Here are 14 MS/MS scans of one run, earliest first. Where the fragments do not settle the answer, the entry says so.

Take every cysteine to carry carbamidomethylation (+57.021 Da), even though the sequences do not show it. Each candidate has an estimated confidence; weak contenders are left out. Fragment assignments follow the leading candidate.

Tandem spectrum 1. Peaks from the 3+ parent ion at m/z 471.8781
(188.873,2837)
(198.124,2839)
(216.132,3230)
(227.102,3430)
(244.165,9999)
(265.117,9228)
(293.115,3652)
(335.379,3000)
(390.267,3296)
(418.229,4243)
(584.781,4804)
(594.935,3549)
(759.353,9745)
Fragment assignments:
y2+	244.17
y4+	418.23
y7+	759.35
b2+	293.12
a2+	265.12
int(SK-H2O)	198.12
int(SK)	216.13
int(PE)	227.10
Interpretation: YEM[Oxidation]SKPEDSSPK
How sure: 90%
Explained intensity: 73%
Cleavages seen: 4 of 11

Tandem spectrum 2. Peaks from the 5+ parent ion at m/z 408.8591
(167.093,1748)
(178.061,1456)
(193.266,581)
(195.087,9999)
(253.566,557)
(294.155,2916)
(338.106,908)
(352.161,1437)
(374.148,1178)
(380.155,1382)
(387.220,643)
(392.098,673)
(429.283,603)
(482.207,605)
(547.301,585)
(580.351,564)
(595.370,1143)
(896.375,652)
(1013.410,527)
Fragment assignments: no ion series assigned
Interpretation: no peptide assigned

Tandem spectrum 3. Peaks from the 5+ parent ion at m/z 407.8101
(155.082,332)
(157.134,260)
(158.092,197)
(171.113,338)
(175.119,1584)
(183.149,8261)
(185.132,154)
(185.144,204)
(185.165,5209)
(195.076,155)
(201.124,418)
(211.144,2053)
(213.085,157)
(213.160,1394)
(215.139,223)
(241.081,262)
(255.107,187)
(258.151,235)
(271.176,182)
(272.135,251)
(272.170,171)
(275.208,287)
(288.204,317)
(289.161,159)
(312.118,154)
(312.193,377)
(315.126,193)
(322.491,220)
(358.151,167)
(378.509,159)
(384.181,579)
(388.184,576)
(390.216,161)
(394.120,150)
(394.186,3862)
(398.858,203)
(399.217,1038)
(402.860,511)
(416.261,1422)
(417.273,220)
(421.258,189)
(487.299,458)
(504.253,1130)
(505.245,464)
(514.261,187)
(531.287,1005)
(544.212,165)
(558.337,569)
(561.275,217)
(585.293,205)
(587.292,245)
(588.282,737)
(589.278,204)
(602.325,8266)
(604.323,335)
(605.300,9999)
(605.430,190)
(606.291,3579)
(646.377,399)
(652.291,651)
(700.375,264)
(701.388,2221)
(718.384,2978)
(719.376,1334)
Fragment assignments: no ion series assigned
Interpretation: no reliable match

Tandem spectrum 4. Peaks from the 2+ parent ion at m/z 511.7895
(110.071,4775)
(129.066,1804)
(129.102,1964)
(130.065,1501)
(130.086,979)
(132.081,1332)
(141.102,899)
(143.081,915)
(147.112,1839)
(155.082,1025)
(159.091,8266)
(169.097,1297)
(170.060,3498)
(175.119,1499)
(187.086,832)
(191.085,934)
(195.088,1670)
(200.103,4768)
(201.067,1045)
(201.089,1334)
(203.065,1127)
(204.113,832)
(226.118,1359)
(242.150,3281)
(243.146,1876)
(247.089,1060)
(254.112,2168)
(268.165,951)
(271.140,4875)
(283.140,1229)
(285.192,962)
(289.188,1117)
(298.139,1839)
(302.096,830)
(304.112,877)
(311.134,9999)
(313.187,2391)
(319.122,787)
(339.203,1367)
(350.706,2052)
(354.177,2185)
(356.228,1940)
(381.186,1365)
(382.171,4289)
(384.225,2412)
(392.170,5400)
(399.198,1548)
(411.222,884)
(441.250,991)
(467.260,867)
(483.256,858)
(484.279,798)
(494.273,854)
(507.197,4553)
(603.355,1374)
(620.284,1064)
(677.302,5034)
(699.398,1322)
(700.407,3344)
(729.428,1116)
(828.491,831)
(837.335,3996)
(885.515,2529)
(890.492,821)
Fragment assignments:
y1+	175.12
y7+	729.43
y8+	828.49
y9+	885.52
b2+	195.09
imm H	110.07
Interpretation: HGVAAGELLR
How sure: 60%

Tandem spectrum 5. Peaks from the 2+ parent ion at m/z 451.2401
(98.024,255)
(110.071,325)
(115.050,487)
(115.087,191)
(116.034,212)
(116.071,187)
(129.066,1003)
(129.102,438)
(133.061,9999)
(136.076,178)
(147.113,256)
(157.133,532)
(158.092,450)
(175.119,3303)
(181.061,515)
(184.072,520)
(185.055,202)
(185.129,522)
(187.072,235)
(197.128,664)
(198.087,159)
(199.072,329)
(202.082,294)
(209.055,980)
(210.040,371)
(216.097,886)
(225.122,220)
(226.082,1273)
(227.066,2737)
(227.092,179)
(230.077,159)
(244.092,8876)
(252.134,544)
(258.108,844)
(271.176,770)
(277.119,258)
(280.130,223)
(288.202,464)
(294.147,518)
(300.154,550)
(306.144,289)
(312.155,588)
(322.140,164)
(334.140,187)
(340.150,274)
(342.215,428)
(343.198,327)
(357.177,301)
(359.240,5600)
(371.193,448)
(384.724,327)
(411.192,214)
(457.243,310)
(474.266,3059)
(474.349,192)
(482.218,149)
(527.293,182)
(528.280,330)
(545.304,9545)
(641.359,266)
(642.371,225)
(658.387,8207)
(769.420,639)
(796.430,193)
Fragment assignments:
y1+	175.12
y2+	288.20
y3+	359.24
y4+	474.27
y5+	545.30
y6+	658.39
b2+	244.09
b3+	357.18
y1-NH3+	158.09
y2-NH3+	271.18
y3-NH3+	342.22
y4-NH3+	457.24
y5-H2O+	527.29
y5-NH3+	528.28
y6-NH3+	641.36
y7-NH3+	769.42
y7-H2O++	384.72
b2-H2O+	226.08
b2-NH3+	227.07
b3-NH3+	340.15
a2+	216.10
int(IA-CO)	157.13
int(IA)	185.13
int(AD)	187.07
int(ADA)	258.11
int(IAD)	300.15
int(IADA)	371.19
Interpretation: DQIADALR
How sure: 99%
Explained intensity: 70%
Cleavages seen: 6 of 7

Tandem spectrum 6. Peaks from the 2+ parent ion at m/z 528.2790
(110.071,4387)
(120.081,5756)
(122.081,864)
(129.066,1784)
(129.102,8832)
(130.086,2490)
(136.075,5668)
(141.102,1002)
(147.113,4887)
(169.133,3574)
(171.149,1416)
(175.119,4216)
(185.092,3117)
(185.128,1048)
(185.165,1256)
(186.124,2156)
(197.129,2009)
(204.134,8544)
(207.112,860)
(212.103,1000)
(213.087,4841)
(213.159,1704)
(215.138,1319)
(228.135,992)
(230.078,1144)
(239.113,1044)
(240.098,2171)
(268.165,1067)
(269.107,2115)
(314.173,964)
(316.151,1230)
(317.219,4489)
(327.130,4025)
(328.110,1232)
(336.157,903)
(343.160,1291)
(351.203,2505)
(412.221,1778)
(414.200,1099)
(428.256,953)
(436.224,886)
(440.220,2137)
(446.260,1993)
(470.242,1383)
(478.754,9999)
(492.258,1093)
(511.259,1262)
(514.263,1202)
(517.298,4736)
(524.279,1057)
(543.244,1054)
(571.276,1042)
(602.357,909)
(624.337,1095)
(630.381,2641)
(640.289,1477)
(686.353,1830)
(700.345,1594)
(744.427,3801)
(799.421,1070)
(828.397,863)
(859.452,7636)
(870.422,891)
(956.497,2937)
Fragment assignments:
y1+	147.11
y2+	204.13
y3+	351.20
y4+	514.26
y6+	686.35
y7+	799.42
y1-H2O+	129.10
y1-NH3+	130.09
y2-H2O+	186.12
b2-H2O+	239.11
b2-NH3+	240.10
b5-H2O+	524.28
int(TAY)	336.16
imm F	120.08
imm Y	136.08
Interpretation: QQLTAYFGK
How sure: 95%
Explained intensity: 32%
Cleavages seen: 6 of 8
Apparently also in the isolation window: VPDNLAELGK, charge 2, m/z 528.29; its peaks: b2+ 197.13, y3+ 317.22, y4+ 446.26, y5+ 517.30, y6+ 630.38, y7+ 744.43, y8+ 859.45, y9+ 956.50

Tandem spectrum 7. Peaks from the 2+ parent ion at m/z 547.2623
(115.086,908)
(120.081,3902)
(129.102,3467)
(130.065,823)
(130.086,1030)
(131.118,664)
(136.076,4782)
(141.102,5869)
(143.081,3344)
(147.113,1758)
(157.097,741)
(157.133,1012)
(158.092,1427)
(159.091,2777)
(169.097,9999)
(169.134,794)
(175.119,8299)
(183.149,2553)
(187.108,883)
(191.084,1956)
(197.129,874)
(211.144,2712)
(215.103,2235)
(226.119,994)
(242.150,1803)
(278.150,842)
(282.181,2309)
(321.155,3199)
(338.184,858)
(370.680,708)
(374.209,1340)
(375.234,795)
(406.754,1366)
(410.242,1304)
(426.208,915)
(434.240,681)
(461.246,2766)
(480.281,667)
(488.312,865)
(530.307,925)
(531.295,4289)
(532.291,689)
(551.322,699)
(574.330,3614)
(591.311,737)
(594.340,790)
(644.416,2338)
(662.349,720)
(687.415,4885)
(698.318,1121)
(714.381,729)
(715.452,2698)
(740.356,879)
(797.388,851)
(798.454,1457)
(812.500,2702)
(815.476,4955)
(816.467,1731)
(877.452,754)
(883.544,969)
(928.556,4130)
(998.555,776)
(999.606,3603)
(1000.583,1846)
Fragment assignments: no ion series assigned
Interpretation: unassigned

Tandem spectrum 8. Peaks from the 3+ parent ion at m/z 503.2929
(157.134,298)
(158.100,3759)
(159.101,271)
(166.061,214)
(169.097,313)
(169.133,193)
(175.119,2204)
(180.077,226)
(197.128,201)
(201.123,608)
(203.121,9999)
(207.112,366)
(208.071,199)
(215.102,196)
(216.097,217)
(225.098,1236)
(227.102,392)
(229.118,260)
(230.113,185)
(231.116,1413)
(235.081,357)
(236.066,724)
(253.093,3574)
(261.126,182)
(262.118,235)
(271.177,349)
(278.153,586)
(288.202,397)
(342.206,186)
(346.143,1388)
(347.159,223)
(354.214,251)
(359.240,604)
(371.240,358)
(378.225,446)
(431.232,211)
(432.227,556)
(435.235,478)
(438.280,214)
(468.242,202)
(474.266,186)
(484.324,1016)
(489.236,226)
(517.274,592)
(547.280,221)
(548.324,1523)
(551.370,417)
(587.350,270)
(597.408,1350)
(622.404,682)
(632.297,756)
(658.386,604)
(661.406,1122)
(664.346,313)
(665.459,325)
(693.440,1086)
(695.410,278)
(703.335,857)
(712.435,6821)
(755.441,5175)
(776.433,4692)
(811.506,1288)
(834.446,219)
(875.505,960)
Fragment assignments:
y1+	175.12
y5+	517.27
b4+	438.28
b5+	551.37
b6+	622.40
b7+	693.44
b14-H2O++	658.39
Interpretation: RIPALAALANGIGDR
How sure: 30%
Apparently also in the isolation window: MVDIIM[Oxidation]IR, charge 2, m/z 503.77; its peaks: b2+ 231.12, y2+ 288.20, b3+ 346.14, y3+ 435.24, y4+ 548.32, y5+ 661.41, y6+ 776.43, y7+ 875.51

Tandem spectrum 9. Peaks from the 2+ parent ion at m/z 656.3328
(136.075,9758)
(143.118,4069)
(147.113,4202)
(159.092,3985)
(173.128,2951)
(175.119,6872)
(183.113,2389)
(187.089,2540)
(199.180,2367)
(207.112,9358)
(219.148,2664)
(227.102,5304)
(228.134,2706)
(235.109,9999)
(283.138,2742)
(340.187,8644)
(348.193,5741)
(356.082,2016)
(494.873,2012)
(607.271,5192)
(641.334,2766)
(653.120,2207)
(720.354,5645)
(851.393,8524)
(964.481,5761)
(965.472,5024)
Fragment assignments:
y1+	175.12
y5+	607.27
y6+	720.35
y7+	851.39
y8+	964.48
b2+	235.11
b3+	348.19
a2+	207.11
imm Y	136.08
Interpretation: AYLLMLSESER
How sure: 98%
Explained intensity: 53%
Cleavages seen: 6 of 10

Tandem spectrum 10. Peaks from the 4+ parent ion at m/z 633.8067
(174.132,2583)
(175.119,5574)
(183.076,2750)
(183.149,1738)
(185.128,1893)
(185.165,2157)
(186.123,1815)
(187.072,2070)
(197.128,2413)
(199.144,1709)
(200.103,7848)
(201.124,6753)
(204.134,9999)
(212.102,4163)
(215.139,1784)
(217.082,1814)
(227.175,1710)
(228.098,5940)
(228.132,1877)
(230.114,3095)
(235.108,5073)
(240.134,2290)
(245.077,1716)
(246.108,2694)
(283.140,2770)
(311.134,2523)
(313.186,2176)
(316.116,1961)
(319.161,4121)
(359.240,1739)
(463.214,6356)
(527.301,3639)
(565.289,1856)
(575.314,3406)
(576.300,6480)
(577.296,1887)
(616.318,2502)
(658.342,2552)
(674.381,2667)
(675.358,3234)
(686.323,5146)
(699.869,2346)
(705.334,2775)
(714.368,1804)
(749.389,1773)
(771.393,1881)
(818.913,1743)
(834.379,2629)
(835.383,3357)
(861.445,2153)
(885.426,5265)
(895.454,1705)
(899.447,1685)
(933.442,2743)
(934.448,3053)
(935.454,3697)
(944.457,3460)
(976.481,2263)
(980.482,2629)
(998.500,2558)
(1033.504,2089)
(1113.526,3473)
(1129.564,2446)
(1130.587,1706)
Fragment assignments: no ion series assigned
Interpretation: none found

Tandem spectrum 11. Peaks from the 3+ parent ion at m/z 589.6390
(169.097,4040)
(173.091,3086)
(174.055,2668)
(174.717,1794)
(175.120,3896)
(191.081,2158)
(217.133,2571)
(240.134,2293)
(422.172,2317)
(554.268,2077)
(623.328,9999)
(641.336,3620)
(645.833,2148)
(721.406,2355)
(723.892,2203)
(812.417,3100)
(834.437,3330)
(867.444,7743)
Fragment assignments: no ion series assigned
Interpretation: unknown

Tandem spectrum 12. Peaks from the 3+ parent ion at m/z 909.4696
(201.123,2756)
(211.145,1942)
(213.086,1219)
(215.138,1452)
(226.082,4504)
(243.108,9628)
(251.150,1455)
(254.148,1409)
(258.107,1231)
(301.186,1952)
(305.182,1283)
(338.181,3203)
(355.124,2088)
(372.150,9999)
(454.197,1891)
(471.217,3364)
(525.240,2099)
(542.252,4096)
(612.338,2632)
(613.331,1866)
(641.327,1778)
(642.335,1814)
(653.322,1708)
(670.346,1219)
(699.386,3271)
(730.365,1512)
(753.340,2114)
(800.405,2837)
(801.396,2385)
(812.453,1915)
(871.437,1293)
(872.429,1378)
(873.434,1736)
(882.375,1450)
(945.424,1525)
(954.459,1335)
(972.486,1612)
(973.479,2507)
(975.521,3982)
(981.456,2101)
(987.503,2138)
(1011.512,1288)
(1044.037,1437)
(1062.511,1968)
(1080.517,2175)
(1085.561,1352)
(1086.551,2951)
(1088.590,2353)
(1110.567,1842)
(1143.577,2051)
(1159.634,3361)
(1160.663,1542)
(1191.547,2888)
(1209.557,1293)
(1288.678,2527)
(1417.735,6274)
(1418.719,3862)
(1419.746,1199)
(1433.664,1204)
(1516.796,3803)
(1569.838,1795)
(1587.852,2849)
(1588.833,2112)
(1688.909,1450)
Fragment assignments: no ion series assigned
Interpretation: no reliable match
Several fragments fit a peptide of similar m/z: AGVKPDQVSEVIMGQVLTAASGQNPAR, charge 3, m/z 908.48; its peaks: y6+ 642.34, y8+ 800.41, y9+ 871.44, y10+ 972.49, b10+ 1011.51

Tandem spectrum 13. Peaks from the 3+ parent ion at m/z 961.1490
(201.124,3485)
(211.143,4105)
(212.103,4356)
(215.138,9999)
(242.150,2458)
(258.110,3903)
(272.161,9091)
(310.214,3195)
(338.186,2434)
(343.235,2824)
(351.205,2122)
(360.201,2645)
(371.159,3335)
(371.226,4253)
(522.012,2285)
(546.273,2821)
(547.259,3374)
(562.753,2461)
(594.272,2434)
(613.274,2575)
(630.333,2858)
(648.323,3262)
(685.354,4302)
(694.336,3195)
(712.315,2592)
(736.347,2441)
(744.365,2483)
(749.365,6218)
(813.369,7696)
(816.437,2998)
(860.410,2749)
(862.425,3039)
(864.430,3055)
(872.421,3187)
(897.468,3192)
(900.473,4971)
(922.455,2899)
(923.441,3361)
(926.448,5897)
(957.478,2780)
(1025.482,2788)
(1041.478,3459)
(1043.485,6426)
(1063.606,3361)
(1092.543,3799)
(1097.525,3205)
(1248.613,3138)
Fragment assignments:
y6+	712.32
y7+	813.37
y8+	926.45
b2+	215.14
b3+	272.16
b4+	371.23
b11+	1063.61
y7-CH4SO+	749.37
a4+	343.24
int(PVL)	310.21
Interpretation: TLGVPVLPNTAGCFTAQEVITTAM[Oxidation]M[Oxidation]AR
How sure: 90%
Explained intensity: 32%
Cleavages seen: 7 of 26

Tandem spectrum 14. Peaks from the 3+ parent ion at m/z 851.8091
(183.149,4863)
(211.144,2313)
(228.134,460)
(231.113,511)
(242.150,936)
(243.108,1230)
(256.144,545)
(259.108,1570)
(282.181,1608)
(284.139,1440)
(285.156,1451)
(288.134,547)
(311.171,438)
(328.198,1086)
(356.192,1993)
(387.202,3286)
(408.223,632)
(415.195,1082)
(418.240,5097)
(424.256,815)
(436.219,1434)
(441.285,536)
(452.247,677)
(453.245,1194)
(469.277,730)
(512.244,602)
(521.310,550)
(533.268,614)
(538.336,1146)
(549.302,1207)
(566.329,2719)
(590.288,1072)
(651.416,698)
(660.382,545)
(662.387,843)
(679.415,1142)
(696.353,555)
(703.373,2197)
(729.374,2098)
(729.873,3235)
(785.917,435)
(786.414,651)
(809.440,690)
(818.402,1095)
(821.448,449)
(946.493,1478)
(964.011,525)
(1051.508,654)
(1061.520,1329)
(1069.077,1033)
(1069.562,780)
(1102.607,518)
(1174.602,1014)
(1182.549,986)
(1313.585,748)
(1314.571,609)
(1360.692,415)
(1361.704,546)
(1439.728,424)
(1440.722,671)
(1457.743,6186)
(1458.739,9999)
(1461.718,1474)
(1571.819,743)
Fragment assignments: no ion series assigned
Interpretation: no peptide assigned

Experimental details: Organism(s): Cupriavidus metallidurans CH34. Sample conditions: medium: Tris-buffered mineral salt medium with sodium gluconate. Peptides were generated by digestion with trypsin. Fragmentation was carried out by HCD, with Orbitrap Exploris 480 as the instrument.